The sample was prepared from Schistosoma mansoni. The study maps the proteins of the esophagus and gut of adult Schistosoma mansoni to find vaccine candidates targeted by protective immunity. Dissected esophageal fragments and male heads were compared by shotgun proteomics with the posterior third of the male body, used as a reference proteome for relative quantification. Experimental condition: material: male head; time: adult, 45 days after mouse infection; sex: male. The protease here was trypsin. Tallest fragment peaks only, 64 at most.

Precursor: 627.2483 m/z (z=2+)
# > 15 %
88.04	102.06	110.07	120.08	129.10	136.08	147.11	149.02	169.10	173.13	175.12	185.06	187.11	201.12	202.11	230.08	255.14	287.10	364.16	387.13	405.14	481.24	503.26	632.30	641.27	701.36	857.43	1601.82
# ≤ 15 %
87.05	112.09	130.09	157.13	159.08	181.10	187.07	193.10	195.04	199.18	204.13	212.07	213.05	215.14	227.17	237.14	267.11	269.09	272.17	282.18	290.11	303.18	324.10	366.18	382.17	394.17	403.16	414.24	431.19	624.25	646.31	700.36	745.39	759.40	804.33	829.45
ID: DNGYYC(+57.02)PEHV [0.99]
Matched intensity: 45%; Cleavages seen: 6 of 9; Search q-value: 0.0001; Taxon: Schistosoma mansoni; Order not shown by the fragments: D1-N2, P7-E8, H9-V10
Fragment annotation: {"87.05": "imm(N)", "88.04": "a1", "102.06": "imm(E)", "110.07": "imm(H)", "136.08": "imm(Y)", "212.07": "b2-H2O", "213.05": "b2-NH3", "230.08": "b2", "237.14": "y2-H2O", "255.14": "y2", "269.09": "b3-H2O", "287.10": "b3", "364.16": "int PEH", "366.18": "y3-H2O", "387.13": "int C(+57.02)PE", "481.24": "y4", "641.27": "y5", "804.33": "y6"}